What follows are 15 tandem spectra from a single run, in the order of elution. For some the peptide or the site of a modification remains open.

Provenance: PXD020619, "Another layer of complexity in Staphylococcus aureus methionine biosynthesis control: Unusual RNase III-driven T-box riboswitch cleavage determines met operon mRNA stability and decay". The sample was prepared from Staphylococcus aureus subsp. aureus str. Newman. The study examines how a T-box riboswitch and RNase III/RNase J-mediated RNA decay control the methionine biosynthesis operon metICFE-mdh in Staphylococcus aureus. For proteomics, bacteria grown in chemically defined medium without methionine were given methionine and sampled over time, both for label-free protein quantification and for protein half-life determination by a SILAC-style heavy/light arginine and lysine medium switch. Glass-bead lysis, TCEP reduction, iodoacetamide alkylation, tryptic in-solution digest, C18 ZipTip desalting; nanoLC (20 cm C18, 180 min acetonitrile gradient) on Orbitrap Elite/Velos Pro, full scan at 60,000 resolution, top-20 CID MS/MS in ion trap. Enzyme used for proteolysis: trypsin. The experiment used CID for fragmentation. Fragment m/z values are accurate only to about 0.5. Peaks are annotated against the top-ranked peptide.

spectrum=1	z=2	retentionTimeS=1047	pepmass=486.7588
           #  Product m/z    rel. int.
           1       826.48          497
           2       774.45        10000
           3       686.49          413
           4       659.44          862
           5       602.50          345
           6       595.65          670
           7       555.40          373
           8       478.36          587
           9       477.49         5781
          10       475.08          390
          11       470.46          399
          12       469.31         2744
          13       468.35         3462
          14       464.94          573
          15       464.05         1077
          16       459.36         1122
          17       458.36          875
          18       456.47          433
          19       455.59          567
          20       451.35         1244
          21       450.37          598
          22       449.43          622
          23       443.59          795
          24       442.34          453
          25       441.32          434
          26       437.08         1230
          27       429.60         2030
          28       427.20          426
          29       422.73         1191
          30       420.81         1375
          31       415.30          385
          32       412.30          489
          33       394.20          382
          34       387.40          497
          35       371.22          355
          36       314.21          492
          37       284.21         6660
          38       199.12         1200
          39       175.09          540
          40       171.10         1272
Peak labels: 602.50 = y5, 659.44 = y6 +G, 774.45 = y7 +N(deam), 199.12 = b2 +VV, 314.21 = b3 +N(deam), 371.22 = b4 +G, 826.48 = b8, 468.35 = b5-17, 171.10 = a2, 477.49 = prec-18^2
Assignment: VVN(deam)GNQNVK
Match confidence: high, 99%
Protein's organism: Staphylococcus aureus; Observed mass: 971.503 Da; Residues the ladder does not order: N5-V8

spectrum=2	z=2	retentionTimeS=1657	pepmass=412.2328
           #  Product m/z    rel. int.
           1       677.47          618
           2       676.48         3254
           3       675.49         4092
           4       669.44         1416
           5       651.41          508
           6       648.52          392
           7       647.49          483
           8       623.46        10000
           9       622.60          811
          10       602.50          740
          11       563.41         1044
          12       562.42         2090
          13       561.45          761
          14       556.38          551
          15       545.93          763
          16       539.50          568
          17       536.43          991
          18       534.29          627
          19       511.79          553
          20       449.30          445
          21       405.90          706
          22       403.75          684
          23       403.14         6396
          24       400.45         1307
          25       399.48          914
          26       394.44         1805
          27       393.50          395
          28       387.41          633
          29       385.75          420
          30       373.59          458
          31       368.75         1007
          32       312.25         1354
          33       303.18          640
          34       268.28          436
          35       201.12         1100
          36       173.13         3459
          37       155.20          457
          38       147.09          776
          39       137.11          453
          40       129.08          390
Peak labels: 155.20 = y1 +K(+8), 268.28 = y2 +L, 399.48 = y3 +M, 536.43 = y4 +H, 623.46 = y5 +S, 312.25 = y5^2, 368.75 = y6^2 +L, 201.12 = b2 +SL, 556.38 = b5 +SHM, 669.44 = b6 +L, 651.41 = b6-18, 173.13 = a2, 403.14 = prec-18^2
Assignment: SLSHMLK(+8)
Match confidence: high, 99%
Observed mass: 822.451 Da; Residues the ladder does not order: none

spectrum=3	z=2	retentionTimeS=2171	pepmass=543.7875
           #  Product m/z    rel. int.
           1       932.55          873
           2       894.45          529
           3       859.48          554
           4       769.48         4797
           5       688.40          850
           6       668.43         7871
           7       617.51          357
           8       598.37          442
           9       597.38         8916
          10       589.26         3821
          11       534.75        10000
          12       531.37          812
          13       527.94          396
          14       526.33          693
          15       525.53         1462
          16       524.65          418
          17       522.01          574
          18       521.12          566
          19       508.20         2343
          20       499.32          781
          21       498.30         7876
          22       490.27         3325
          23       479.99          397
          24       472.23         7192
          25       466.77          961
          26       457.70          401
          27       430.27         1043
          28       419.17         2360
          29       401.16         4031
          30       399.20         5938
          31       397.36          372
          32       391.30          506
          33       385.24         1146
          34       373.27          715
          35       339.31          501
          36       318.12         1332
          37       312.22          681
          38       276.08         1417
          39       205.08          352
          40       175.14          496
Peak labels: 175.14 = y1 +R, 312.22 = y2 +H, 399.20 = y3 +S, 498.30 = y4 +V, 597.38 = y5 +V, 668.43 = y6 +A, 769.48 = y7 +T, 385.24 = y7^2, 932.55 = y8 +Y, 466.77 = y8^2, 318.12 = b3 +(+26)-AGY, 419.17 = b4 +T, 490.27 = b5 +A, 589.26 = b6 +V, 688.40 = b7 +V, 401.16 = b4-18, 472.23 = b5-18, 894.45 = b9-18, 391.30 = a4, 534.75 = prec-18^2, 499.32 = y4 isotope, 598.37 = y5 isotope
Assignment: (+26)-AGYTAVVSHR
Match confidence: fairly high, 85%
Could also be: another sequence or form - very low, 15%
Protein's organism: Staphylococcus aureus; Observed mass: 1085.560 Da; Residues the ladder does not order: A1-G2

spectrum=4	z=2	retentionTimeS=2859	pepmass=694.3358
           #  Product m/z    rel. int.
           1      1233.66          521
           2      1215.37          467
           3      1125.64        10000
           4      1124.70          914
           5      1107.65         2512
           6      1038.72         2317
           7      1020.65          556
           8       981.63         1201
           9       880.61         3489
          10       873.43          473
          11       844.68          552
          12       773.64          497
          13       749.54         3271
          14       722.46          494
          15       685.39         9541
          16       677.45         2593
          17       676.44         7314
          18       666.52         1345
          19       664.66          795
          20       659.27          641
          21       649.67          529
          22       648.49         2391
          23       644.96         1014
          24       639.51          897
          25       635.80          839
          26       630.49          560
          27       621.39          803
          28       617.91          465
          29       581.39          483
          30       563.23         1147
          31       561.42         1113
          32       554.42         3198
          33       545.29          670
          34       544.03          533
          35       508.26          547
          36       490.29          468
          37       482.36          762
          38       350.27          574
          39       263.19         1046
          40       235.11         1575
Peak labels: 561.42 = y5, 648.49 = y6 +S, 749.54 = y7 +T, 880.61 = y8 +M, 981.63 = y9 +T, 1038.72 = y10 +G, 1125.64 = y11 +S, 563.23 = y11^2, 644.96 = y12^2 +Y, 263.19 = b2 +VY, 350.27 = b3 +S, 508.26 = b5 +GT, 639.51 = b6 +M, 1233.66 = b12, 630.49 = y6-18, 482.36 = y9-18^2, 1020.65 = y10-18, 1107.65 = y11-18, 554.42 = y11-18^2, 490.29 = b5-18, 621.39 = b6-18, 722.46 = b7-18, 685.39 = prec-18^2, 649.67 = y6 isotope
Assignment: VYSGTMTSGSYVK(+8)
Match confidence: high, 99%
Protein's organism: Staphylococcus aureus; Observed mass: 1386.657 Da; Residues the ladder does not order: G9-V12

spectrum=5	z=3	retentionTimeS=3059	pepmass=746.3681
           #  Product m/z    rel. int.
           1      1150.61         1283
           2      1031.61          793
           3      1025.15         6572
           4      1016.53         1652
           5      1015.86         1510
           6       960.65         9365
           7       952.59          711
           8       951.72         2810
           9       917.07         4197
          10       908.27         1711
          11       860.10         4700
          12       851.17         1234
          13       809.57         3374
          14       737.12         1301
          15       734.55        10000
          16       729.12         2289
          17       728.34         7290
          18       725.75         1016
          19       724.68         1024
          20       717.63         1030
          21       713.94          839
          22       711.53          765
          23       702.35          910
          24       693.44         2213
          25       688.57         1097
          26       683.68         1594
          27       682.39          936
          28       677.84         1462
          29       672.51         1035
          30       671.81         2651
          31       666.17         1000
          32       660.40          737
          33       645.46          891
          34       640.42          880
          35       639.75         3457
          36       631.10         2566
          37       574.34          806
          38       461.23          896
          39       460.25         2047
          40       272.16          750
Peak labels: 272.16 = y5^2, 631.10 = y11^2, 688.57 = y12^2 +D, 809.57 = y14^2 +NQ, 860.10 = y15^2 +T, 917.07 = y16^2 +N, 960.65 = y17^2 +S, 1025.15 = y18^2 +E, 683.68 = y18^3, 717.63 = y19^3 +T, 734.55 = b7, 640.42 = y6-18, 851.17 = y15-18^2, 951.72 = y17-18^2, 711.53 = y19-18^3
Assignment: STESNTNQDTNTTK(cam)DVIALK
Match confidence: very low, 25%
Could also be: STESNTNQDTNTTKD(cam)VIALK - very low, 5%; another sequence or form - medium, 70%
Observed mass: 2236.082 Da

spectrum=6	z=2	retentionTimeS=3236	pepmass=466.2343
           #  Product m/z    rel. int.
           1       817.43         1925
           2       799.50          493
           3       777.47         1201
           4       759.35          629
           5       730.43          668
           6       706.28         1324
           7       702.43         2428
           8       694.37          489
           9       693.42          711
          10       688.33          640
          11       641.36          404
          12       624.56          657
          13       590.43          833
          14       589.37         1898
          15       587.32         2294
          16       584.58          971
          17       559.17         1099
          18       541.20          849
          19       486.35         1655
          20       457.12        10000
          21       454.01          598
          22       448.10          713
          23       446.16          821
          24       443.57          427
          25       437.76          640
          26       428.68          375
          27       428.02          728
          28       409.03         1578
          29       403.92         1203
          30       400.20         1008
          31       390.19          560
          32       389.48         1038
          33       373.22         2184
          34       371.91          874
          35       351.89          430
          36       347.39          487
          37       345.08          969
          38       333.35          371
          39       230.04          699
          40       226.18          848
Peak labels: 226.18 = y2 +AK(+8), 373.22 = y3 +F, 486.35 = y4 +L, 587.32 = y5 +T, 702.43 = y6 +D, 351.89 = y6^2, 817.43 = y7 +D, 437.76 = y8^2 +G, 230.04 = b3 +GGD, 345.08 = b4 +D, 446.16 = b5 +T, 559.17 = b6 +L, 706.28 = b7 +F, 777.47 = b8 +A, 799.50 = y7-18, 541.20 = b6-18, 688.33 = b7-18, 759.35 = b8-18, 457.12 = prec-18^2
Assignment: GGDDTLFAK(+8)
Match confidence: high, 99%
Protein's organism: Staphylococcus aureus; Observed mass: 930.454 Da; Residues the ladder does not order: none

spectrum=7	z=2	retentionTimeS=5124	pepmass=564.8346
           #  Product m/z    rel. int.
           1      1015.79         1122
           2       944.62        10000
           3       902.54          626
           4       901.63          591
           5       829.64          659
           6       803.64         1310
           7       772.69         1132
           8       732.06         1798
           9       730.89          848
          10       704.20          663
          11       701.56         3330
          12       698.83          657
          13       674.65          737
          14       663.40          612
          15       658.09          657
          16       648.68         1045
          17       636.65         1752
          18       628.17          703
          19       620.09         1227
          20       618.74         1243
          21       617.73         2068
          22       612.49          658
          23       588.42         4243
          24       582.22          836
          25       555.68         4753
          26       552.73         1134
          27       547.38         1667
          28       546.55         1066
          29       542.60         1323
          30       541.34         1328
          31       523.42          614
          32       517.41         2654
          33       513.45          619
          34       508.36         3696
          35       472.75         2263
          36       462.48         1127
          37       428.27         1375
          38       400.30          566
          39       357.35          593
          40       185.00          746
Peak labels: 517.41 = y5, 588.42 = y6 +A, 701.56 = y7 +L, 772.69 = y8 +A, 829.64 = y9 +G, 944.62 = y10 +N(deam), 472.75 = y10^2, 1015.79 = y11 +A, 508.36 = y11^2, 357.35 = b4, 428.27 = b5 +A, 541.34 = b6 +L, 612.49 = b7 +A, 523.42 = b6-18, 400.30 = a5, 513.45 = a6, 555.68 = prec-18^2
Assignment: LAN(deam)GALAGSILK
Match confidence: high, 99%
Protein's organism: Staphylococcus aureus; Observed mass: 1127.655 Da; Residues the ladder does not order: G8-K12

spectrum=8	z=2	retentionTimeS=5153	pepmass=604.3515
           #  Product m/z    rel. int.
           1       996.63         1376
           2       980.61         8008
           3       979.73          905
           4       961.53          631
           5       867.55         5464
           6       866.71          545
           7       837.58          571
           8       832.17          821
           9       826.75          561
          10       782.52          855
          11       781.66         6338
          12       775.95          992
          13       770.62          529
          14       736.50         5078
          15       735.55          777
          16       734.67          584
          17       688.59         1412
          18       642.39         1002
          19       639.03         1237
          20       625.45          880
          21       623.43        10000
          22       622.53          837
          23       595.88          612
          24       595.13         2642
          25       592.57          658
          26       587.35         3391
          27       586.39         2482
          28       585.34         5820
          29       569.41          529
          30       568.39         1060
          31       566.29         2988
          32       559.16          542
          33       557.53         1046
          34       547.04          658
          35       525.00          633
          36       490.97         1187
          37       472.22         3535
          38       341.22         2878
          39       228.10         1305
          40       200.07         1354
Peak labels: 566.29 = y6, 623.43 = y7 +G, 736.50 = y8 +I, 867.55 = y9 +M, 980.61 = y10 +L, 490.97 = y10^2, 228.10 = b2 +NI, 341.22 = b3 +L, 472.22 = b4 +M, 585.34 = b5 +I, 642.39 = b6 +G, 996.63 = b10, 568.39 = b5-17, 625.45 = b6-17, 200.07 = a2, 595.13 = prec-18^2, 569.41 = b5-17 isotope, 586.39 = b5 isotope
Assignment: NILMIGPTGVGK(+8)
Match confidence: high, 99%
Protein's organism: Staphylococcus aureus; Observed mass: 1206.688 Da; Residues the ladder does not order: N1-I2, P7-V10, G11-K12

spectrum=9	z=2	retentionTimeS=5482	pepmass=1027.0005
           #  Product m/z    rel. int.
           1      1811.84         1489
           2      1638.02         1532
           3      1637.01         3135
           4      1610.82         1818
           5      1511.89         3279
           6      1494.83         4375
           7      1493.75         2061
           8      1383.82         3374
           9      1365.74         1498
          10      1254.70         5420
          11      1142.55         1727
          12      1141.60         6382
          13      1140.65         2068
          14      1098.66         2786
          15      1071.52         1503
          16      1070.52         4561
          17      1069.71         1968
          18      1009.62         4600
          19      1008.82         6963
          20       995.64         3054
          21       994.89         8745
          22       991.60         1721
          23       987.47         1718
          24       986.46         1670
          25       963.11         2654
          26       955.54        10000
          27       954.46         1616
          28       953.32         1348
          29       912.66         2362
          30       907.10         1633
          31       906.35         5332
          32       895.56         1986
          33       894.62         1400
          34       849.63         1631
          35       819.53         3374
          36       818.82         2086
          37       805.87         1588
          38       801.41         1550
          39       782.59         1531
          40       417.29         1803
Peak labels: 417.29 = y3 +MMK(+8), 819.53 = y7, 955.54 = y8 +K(+8), 1070.52 = y9 +D, 1141.60 = y10 +A, 1254.70 = y11 +L, 1383.82 = y12 +E, 1511.89 = y13 +Q, 1610.82 = y14 +V, 805.87 = y14^2, 849.63 = y15^2 +S, 1811.84 = y16 +N, 906.35 = y16^2, 963.11 = y17^2 +I, 991.60 = y18^2 +G, 912.66 = b9, 1098.66 = b11 +AD, 1637.01 = b16, 801.41 = y7-18, 1365.74 = y12-18, 782.59 = b8-17, 894.62 = b9-18, 895.56 = b9-17, 1071.52 = y9 isotope, 1142.55 = y10 isotope, 1638.02 = b16 isotope
Assignment: AGINSVQELADK(+8)SEADMMK(+8)
Match confidence: high, 99%
Protein's organism: Staphylococcus aureus; Observed mass: 2051.986 Da; Residues the ladder does not order: S13-D16, M17-K19

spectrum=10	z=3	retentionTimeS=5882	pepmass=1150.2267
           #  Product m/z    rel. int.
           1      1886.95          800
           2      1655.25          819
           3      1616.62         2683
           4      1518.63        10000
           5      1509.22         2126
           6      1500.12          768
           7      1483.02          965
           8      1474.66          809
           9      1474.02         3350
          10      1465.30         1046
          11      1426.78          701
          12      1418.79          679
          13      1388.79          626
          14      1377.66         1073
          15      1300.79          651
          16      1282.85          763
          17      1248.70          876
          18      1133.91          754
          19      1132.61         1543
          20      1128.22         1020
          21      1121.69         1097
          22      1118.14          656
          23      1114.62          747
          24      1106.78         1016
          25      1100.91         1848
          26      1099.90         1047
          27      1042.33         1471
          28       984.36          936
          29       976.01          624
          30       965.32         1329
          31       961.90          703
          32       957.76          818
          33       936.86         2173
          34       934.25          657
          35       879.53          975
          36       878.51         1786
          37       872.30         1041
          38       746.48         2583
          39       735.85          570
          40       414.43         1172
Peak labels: 414.43 = y4, 1248.70 = y12, 1132.61 = y23^2, 735.85 = b13^2, 1886.95 = b17, 1100.91 = b21^2, 1483.02 = b28^2, 1518.63 = b29^2 +A, 1616.62 = b31^2 +PV, 1474.02 = b28-18^2, 1509.22 = b29-18^2, 984.36 = b18-18^2 or y10-17
Assignment: TIVFNTN(deam)HQELDGSETVVSGASC(cam)TTNSLAPVAK
Match confidence: very low, 20%
Could also be: TIVFN(deam)TNHQELDGSETVVSGASC(cam)TTNSLAPVAK - very low, 20%; TIVFNTNHQ(deam)ELDGSETVVSGASC(cam)TTNSLAPVAK - very low, 5%; another sequence or form - low, 55%
Observed mass: 3447.658 Da

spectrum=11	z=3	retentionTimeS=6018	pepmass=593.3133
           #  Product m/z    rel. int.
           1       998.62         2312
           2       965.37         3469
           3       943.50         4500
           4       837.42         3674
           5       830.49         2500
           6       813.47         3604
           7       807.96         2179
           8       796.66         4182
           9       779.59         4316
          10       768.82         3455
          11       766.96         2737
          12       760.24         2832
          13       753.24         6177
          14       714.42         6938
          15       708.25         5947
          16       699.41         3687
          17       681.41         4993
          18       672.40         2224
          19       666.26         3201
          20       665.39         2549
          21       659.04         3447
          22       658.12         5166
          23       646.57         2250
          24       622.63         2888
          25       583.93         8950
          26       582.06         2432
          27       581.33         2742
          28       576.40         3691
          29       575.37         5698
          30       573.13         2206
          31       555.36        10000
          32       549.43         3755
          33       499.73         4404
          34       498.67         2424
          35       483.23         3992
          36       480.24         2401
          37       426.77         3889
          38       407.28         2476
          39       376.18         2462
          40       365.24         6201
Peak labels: 681.41 = y6, 837.42 = y8 +GV, 483.23 = y9^2 +Q, 768.82 = y14^2, 714.42 = b6, 813.47 = b7 +V, 407.28 = b7^2, 998.62 = b9 +QG, 499.73 = b9^2, 549.43 = b10^2 +V, 766.96 = b14^2, 646.57 = y12-18^2, 583.93 = b11-18^2
Assignment: (cam)-ALLNNMVQGVSQGYVK
Match confidence: very low, 35%
Could also be: another sequence or form - medium, 65%
Observed mass: 1776.918 Da

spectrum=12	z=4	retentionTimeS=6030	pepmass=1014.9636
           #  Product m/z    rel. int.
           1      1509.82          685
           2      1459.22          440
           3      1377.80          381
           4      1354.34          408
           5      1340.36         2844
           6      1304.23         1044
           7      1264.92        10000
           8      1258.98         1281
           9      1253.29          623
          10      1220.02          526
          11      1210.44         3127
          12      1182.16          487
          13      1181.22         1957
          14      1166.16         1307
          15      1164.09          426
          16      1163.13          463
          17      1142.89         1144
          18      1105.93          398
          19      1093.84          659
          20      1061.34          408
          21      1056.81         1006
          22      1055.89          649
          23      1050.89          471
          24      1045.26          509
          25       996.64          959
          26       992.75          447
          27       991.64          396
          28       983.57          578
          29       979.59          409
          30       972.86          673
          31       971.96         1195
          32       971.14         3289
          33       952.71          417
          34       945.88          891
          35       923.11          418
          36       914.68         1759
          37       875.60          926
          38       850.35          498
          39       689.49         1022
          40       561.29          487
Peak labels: 561.29 = y5, 875.60 = y8 +SNL, 1377.80 = y13, 1354.34 = y24^2, 945.88 = y25^3 +K, 983.57 = y26^3 +I, 1050.89 = y28^3 +SD, 1142.89 = y30^3 +FE, 1181.22 = y31^3 +D, 1264.92 = y33^3 +YS, 1340.36 = b22^2, 1509.82 = b26^2, 1166.16 = b30^3, 1304.23 = b34^3, 689.49 = y13^2 or y18^3, 1210.44 = y32^3 or b20^2
Assignment: TYYSDFESDIKSPNTEIYQHEMPGGQYSNLSQQAK picked at isotope +1
Match confidence: fairly high, 85%
Could also be: another sequence or form - very low, 15%
Protein's organism: Staphylococcus aureus; Observed mass: 4055.825 Da (M+1 peak); Residues the ladder does not order: T1-Y2, Y3-S4, F6-E7, S8-D9, S12-M22, P23-Q26, S28-L30, S31-A34

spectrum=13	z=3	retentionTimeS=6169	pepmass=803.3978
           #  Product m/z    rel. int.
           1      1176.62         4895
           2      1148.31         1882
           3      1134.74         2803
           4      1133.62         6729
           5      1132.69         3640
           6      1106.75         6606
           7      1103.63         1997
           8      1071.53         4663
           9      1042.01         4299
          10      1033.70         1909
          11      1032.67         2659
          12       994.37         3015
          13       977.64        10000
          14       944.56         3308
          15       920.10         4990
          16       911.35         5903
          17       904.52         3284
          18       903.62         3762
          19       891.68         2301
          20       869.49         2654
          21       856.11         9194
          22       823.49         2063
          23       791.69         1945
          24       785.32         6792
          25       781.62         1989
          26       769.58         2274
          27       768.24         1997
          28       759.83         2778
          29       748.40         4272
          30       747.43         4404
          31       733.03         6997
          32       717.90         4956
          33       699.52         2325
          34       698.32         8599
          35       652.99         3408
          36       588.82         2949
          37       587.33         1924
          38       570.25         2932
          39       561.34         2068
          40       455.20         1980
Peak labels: 823.49 = y7, 1176.62 = y10 +PQQ, 588.82 = y10^2, 652.99 = y11^2 +K, 733.03 = y12^2 +C(cam), 856.11 = y14^2 +VF, 920.10 = y15^2 +Q, 977.64 = y16^2 +D, 1042.01 = y17^2 +E, 1106.75 = y18^2 +E, 455.20 = b4, 570.25 = b5 +D, 698.32 = b6 +Q, 944.56 = b8 +VF, 891.68 = b15-18^2
Assignment: (+26)-LGEEDQVFC(cam)KPQQTIEYIGK
Match confidence: fairly high, 85%
Could also be: another sequence or form - very low, 15%
Protein's organism: Staphylococcus aureus; Observed mass: 2407.172 Da; Residues the ladder does not order: L1-G2, V7-F8, P11-Q13, T14-K20

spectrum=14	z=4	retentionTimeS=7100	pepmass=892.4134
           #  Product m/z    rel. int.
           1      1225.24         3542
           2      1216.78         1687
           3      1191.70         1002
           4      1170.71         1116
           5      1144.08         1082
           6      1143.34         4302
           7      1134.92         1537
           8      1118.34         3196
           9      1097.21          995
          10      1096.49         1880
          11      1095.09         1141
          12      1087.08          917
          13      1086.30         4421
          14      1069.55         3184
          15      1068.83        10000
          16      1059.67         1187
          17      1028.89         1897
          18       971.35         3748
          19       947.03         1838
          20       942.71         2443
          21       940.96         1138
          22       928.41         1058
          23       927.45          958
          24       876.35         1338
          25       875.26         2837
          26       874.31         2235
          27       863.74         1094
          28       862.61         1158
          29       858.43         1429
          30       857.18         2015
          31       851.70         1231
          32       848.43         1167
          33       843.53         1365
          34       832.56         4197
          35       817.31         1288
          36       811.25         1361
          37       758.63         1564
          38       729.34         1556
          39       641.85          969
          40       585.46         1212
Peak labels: 832.56 = y14^2, 942.71 = y16^2 +GY, 971.35 = y17^2 +G, 1028.89 = y18^2 +D, 1086.30 = y19^2 +D, 1143.34 = y20^2 +N, 947.03 = y25^3, 729.34 = b6, 927.45 = b8 +PT, 585.46 = b10^2 +LE, 641.85 = b11^2 or y17-18^3
Assignment: (cam)-LDEKGEPTLELNDDGGYFDLAPTDLGENC(cam)RR
Match confidence: very low, 25%
Could also be: another sequence or form - medium, 75%
Observed mass: 3565.624 Da

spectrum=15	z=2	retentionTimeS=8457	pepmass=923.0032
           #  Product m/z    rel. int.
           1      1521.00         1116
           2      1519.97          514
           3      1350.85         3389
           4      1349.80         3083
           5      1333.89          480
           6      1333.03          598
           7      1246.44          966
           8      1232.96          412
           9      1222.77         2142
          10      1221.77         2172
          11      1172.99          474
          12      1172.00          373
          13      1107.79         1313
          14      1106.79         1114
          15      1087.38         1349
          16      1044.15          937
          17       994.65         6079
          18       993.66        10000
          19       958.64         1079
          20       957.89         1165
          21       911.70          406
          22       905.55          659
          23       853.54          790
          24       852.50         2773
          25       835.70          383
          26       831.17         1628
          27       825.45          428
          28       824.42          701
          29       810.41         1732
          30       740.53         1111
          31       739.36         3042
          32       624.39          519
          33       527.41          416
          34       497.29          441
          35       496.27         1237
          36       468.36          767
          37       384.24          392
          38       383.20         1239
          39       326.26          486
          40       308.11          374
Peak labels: 993.66 = y9, 1106.79 = y10 +L, 1221.77 = y11 +D, 1349.80 = y12 +Q, 1519.97 = y14 +GI, 810.41 = y15^2 +V, 326.26 = b3 +(+26)-EAV, 383.20 = b4 +G, 496.27 = b5 +I, 624.39 = b6 +Q, 739.36 = b7 +D, 852.50 = b8 +L, 308.11 = b3-18, 468.36 = a5, 824.42 = a8, 384.24 = b4 isotope, 740.53 = b7 isotope, 853.54 = b8 isotope, 994.65 = y9 isotope
Assignment: (+26)-EAVGIQDLPSTLYTALK
Match confidence: low, 40%
Could also be: another sequence or form - low, 60%
Observed mass: 1843.992 Da